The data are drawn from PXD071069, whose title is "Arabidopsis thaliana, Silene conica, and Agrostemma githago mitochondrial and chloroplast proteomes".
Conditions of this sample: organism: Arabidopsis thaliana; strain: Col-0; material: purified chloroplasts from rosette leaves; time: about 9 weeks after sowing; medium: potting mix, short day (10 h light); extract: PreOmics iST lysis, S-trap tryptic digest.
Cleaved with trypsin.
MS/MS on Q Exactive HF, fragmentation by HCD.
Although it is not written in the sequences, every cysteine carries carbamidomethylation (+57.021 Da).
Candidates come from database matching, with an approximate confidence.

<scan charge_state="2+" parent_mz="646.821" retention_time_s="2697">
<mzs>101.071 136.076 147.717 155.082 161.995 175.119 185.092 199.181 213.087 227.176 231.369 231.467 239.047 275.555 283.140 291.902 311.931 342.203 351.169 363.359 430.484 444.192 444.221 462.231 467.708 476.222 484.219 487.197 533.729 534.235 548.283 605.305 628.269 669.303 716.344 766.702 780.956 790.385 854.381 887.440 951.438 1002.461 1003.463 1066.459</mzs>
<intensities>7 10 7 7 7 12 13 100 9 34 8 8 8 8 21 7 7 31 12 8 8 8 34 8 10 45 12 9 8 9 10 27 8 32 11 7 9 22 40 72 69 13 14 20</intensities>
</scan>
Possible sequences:
1. ILDPGQGGGFGM[Oxidation]K - highly likely
Chemical formula: C56H89N15O18S
Intensity explained: 80%
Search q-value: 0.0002
Precursor neutral mass: 1291.627 Da
Explained peaks: 101.071 immonium Q; 155.082 internal PG; 185.092 internal DP-CO; 199.181 a2; 213.087 internal DP; 227.176 b2; 283.140 internal PGQ; 342.203 b3; 351.169 y3; 444.221 y10-CH4SO++; 467.708 y10-NH3++; 476.222 y10++; 533.729 y11++; 534.235 y11++ isotope; 548.283 y6-CH4SO; 605.305 y7-CH4SO; 669.303 y7; 790.385 y9-CH4SO; 854.381 y9; 887.440 y10-CH4SO; 951.438 y10; 1002.461 y11-CH4SO; 1003.463 y11-CH4SO isotope; 1066.459 y11